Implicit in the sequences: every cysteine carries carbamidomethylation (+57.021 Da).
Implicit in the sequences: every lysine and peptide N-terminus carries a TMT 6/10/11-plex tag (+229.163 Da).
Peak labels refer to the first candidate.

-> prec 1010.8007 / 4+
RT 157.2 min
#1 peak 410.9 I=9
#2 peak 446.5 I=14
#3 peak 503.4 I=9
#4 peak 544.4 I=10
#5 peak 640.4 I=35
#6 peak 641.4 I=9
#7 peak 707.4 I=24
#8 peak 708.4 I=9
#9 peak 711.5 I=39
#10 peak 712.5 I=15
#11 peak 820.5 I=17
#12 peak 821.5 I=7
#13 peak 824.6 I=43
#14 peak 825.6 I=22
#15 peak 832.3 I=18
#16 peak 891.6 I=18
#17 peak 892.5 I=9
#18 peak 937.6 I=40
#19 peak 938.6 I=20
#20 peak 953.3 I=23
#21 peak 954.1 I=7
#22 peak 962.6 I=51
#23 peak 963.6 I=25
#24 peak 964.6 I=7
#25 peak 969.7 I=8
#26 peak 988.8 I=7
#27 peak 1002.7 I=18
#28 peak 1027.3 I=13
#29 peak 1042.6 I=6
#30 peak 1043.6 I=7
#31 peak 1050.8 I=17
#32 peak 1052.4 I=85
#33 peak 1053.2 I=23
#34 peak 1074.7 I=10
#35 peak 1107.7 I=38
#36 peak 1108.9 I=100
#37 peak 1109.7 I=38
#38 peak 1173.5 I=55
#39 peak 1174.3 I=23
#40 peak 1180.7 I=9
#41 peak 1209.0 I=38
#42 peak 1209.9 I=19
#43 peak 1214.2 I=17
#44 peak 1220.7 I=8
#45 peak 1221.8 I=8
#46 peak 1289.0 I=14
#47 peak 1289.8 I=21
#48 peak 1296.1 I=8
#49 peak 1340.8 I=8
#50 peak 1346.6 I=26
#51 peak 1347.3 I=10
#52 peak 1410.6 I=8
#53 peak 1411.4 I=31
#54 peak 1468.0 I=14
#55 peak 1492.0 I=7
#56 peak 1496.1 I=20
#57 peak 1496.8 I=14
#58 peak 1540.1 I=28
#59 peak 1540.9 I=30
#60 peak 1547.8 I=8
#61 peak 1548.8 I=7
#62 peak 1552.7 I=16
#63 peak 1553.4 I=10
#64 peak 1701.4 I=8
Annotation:
y4	503.4
y5	640.4
y6	711.5
y7	824.6
y8	937.6
y9	1050.8
y10	1107.7
y11	1220.7
y17^2+	969.7
y27^2+	1540.1
y27^3+	1027.3
y29^3+	1074.7
b4	544.4
b5	707.4
b6	820.5
b6^2+	410.9
b7	891.6
b7^2+	446.5
b8	962.6
b15	1547.8
b16^2+	953.3
b17^2+	1002.7
b18^2+	1052.4
b19^2+	1108.9
b20^2+	1173.5
b21^2+	1209.0
b22^2+	1289.0
b23^2+	1346.6
b26^2+	1496.1
b27^2+	1552.7
b34^3+	1289.8
b9-17	1042.6
y5 isotope	641.4
b5 isotope	708.4
y6 isotope	712.5
b6 isotope	821.5
y7 isotope	825.6
b7 isotope	892.5
y8 isotope	938.6
b8 isotope	963.6
b15 isotope	1548.8
Shortlist:
* SGVAYIAAPSGSAADKVVIEACDELGIILAHTNLR (prob. 0.99)
Modifications: only the fixed ones | Theoretical neutral mass: 4039.1818 Da | Bonds covered: 23 of 34 | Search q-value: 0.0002 | Source protein: Bifunctional purine biosynthesis protein ATIC (ATIC, P31939) | Protein positions: 554-588 | Precursor neutral mass: 4039.174 Da | Order taken from the database: S1-A4, P9-D15, T32-L34

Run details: Sampled organism(s): Homo sapiens. The digestion used trypsin. The fragmentation method was CID, and the measurements were made on Orbitrap Fusion Lumos. Fragments were measured at unit resolution, so match them within 0.5 m/z.